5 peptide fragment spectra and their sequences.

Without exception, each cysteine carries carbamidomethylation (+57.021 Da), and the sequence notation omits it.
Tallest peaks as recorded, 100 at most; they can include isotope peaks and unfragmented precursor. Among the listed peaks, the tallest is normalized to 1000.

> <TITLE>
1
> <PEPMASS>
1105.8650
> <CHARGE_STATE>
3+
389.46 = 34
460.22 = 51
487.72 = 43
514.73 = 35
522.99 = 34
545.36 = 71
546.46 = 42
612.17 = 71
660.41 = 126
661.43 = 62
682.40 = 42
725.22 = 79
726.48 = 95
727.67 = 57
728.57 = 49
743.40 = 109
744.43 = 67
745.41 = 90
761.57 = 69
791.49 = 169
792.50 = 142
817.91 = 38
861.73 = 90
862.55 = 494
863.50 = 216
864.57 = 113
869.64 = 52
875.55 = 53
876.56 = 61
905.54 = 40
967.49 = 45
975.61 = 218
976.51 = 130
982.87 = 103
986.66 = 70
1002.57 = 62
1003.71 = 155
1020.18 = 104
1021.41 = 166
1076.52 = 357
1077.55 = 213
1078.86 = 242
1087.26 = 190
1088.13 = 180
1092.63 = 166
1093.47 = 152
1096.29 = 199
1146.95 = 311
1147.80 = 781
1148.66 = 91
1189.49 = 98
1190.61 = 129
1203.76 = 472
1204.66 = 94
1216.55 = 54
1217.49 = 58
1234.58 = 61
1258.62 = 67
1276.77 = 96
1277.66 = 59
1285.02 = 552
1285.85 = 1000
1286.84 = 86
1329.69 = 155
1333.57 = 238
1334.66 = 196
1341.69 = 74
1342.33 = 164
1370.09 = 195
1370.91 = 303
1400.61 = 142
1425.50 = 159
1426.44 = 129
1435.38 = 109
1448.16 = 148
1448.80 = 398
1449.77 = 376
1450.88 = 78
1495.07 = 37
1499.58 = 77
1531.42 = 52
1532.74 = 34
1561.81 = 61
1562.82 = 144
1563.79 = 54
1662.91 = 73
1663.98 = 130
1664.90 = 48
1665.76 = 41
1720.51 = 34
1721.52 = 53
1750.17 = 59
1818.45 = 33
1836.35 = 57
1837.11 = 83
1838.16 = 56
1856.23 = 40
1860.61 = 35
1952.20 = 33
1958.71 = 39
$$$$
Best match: GM[+15.9949]LEQGIYLAPSQFEAGFTSLAHTDEDIEK picked at isotope +2 - very likely, 85%
Elemental formula: C146H221N35O51S; Protein match: Glutamate-1-semialdehyde 2,1-aminomutase (hemL, B1XIT5)
Explained peaks: b7 745.41 | b16 2+ 876.56 | b9 1021.41 | b10 1092.63 | y21 2+ 1146.95 | b11 1189.49 | y22 2+ 1203.76 | b12-H2O 1258.62 | y23 2+ 1285.02 | y25 2+ 1370.09 | y14 1562.82 | y14 isotope 1563.79

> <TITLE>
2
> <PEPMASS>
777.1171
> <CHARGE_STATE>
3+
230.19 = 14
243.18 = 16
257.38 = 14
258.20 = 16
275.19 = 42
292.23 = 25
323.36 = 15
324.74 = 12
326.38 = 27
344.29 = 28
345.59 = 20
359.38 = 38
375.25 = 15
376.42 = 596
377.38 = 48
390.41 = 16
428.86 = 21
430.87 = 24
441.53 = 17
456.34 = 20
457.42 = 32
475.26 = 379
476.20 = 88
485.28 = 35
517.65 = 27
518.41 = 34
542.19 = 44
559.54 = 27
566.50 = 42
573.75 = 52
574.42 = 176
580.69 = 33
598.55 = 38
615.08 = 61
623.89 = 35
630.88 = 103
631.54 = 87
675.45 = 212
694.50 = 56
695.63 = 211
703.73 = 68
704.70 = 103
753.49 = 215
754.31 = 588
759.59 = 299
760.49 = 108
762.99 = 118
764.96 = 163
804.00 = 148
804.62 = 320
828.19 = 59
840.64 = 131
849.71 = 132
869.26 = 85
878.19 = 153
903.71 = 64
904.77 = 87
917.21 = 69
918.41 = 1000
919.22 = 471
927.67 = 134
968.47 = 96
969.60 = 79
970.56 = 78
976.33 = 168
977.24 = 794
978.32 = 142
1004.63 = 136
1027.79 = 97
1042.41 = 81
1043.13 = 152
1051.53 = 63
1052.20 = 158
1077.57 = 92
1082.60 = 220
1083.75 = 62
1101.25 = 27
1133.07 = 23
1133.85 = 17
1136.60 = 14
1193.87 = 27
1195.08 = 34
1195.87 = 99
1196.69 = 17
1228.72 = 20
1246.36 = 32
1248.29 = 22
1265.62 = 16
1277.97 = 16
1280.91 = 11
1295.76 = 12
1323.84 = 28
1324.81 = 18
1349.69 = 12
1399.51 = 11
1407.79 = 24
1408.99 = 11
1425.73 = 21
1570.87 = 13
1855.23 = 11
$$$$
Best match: IIYQLQPLIIETVETVVTQK picked at isotope +1 - near certain, 99%
Elemental formula: C108H182N24O32; Protein match: Urease accessory protein UreF (ureF, B1XJM1)
Explained peaks: y2 275.19 | y3-NH3 359.38 | y3 376.42 | y3 isotope 377.38 | y4-H2O 457.42 | y4 475.26 | y4 isotope 476.20 | b4 518.41 | y5 574.42 | b10 2+ 598.55 | y11-H2O 2+ 615.08 | y11 2+ 623.89 | b5 631.54 | y6 675.45 | b12-H2O 2+ 704.70 | b13-H2O 2+ 754.31 | b6 759.59 | b6 isotope 760.49 | b13 2+ 762.99 | y7 804.62 | y15-H2O 2+ 840.64 | y15 2+ 849.71 | b15-H2O 2+ 869.26 | b15 2+ 878.19 | y8 903.71 | b16-H2O 2+ 918.41 | b16 2+ 927.67 | b17 2+ 977.24 | y9 1004.63 | b18 2+ 1027.79 | y18 2+ 1051.53 | b9 or b19-H2O 2+ 1082.60 | b10 1195.87 | b10 isotope 1196.69 | b12-H2O 1407.79 | b12-H2O isotope 1408.99 | b12 1425.73

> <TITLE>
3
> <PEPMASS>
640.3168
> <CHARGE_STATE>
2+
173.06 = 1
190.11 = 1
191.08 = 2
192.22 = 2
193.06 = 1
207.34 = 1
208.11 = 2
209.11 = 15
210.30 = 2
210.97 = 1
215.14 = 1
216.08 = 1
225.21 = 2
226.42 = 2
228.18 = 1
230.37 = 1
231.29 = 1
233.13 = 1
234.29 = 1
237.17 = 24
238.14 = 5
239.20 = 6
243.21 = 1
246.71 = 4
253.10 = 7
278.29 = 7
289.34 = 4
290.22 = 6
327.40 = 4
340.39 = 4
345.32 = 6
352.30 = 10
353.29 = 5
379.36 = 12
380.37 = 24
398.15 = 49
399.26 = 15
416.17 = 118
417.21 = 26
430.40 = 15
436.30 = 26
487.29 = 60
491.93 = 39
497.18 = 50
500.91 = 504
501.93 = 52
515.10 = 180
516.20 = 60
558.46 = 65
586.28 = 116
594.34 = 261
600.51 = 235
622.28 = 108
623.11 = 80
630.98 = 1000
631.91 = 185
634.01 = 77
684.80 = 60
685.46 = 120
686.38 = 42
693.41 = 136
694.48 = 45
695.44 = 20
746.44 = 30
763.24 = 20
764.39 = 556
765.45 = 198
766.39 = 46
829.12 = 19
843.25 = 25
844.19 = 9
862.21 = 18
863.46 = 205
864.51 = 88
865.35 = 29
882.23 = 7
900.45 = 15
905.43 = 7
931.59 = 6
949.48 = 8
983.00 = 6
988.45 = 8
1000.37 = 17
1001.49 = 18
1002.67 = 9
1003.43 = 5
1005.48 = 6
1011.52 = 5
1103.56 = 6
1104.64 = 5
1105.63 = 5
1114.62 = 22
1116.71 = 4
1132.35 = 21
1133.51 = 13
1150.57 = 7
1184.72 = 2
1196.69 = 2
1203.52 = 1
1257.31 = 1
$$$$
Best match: YDHVAVGTGTMK picked at isotope +1 - very likely, 90%
Elemental formula: C55H87N15O18S; Protein match: Geranylgeranyl reductase (chlP, A0ABT6EWQ9)
Explained peaks: b3-H2O 398.15 | b3-H2O isotope 399.26 | b3 416.17 | b3 isotope 417.21 | y4 436.30 | a4 487.29 | y10-H2O 2+ 491.93 | b4-H2O 497.18 | y10 2+ 500.91 | b4 515.10 | b4 isotope 516.20 | b5 586.28 | y6 594.34 | parent-H2O 2+ 630.98 | b6 685.46 | b6 isotope 686.38 | y7 693.41 | y7 isotope 694.48 | y8-H2O 746.44 | y8 764.39 | y8 isotope 765.45 | y9 863.46 | y9 isotope 864.51 | b11-H2O 1114.62

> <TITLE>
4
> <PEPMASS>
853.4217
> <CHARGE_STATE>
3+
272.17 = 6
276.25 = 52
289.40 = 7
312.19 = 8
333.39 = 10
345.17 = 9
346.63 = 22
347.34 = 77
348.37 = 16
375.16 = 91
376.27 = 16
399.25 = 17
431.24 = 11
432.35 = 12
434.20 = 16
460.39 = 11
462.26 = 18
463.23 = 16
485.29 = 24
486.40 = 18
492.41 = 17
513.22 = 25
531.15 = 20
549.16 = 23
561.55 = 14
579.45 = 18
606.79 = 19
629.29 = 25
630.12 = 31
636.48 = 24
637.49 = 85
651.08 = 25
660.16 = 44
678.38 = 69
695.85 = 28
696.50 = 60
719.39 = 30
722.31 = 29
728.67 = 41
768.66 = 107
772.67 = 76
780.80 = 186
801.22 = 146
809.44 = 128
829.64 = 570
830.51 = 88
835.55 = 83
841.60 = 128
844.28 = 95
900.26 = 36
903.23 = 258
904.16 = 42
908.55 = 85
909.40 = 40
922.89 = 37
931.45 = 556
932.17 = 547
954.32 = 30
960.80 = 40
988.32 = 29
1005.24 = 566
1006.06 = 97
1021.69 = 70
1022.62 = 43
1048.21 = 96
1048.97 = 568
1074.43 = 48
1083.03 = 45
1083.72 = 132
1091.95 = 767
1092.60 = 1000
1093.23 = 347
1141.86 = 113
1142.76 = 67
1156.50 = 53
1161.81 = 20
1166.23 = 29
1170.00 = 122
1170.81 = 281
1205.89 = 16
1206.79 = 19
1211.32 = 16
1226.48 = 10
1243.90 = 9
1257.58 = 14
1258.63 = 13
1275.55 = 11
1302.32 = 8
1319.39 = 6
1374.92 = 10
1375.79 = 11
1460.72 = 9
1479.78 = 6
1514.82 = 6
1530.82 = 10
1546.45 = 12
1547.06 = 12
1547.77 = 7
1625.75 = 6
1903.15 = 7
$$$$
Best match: FAGVSSFGFGGTNAHVIVGDYAQQK picked at isotope +1 - near certain, 99%
Elemental formula: C116H169N31O35; Protein match: Polyketide synthase (SYNPCC7002_A1173, A0ACD6B8F3)
Explained peaks: b3 276.25 | a4 347.34 | b4 375.16 | b4 isotope 376.27 | y5 637.49 | b14 2+ 651.08 | b7-H2O 678.38 | b7 696.50 | b15 2+ 719.39 | y21 3+ 728.67 | b16 2+ 768.66 | y14 2+ 772.67 | y23 3+ 780.80 | y15 2+ 801.22 | y7 809.44 | y16 2+ 829.64 | y17 2+ 903.23 | y8 908.55 | y8 isotope 909.40 | y18 2+ 931.45 | y19 2+ 1005.24 | y9 1021.69 | y9 isotope 1022.62 | y20 2+ 1048.97 | y21-H2O 2+ 1083.03 | y21 2+ 1091.95 | y22 2+ 1141.86 | y23 2+ 1170.00

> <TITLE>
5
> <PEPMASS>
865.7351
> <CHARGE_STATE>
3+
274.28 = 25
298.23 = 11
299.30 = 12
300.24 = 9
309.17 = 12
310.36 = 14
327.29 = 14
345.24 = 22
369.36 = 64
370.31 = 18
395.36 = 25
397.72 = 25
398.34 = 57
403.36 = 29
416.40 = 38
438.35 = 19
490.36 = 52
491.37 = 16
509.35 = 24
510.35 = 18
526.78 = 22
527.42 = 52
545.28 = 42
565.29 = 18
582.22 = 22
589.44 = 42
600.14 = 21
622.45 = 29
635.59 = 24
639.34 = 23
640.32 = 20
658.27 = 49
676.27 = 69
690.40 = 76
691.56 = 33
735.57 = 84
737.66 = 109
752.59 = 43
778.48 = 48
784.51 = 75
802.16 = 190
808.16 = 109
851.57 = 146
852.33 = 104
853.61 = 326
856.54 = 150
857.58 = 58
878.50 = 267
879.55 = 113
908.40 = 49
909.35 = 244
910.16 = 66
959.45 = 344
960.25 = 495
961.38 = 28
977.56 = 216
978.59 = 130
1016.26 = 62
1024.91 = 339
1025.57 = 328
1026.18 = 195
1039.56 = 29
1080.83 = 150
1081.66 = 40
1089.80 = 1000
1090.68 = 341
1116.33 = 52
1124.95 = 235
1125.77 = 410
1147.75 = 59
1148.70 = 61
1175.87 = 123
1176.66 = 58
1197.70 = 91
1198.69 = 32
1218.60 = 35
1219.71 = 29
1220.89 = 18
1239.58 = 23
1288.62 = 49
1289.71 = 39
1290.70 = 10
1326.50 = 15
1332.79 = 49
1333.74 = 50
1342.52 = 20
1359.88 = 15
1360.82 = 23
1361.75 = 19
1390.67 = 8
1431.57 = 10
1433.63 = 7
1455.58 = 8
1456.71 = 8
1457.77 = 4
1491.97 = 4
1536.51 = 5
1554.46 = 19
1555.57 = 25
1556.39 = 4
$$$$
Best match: GDATAEMTDVEGFAVLEPLHDGYR picked at isotope +2 - near certain, 99%
Elemental formula: C112H169N29O40S; Protein match: Catalase-peroxidase (katG, B1XK45)
Explained peaks: b4 345.24 | y3 395.36 | b6 545.28 | b12 2+ 589.44 | b7-H2O 658.27 | b7 676.27 | y13 2+ 737.66 | y14 2+ 802.16 | y22 3+ 808.16 | y15 2+ 851.57 | y16 2+ 909.35 | y17 2+ 959.45 | y18 2+ 1024.91 | y19-H2O 2+ or y19-NH3 2+ 1080.83 | y19 2+ 1089.80 | y20 2+ 1124.95 | y21 2+ 1175.87

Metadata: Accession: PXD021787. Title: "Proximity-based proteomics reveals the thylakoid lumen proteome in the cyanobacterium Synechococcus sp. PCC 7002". Species in the dataset: Synechococcus sp. and Picosynechococcus sp. PCC 7002. APEX2 proximity labelling was used to map the thylakoid lumen proteome of the cyanobacterium Synechococcus sp. PCC 7002. Biotinylated proteins from cells expressing lumen-targeted PsbU-APEX2 were compared with those from cells expressing cytoplasmic GFP-APEX2 (two independent samples each) by label-free proteomics. The protein sample was treated with trypsin for digestion. What were the spectra measured on? Q Exactive HF-X. Fragments were measured at unit resolution, so match them within 0.5 m/z.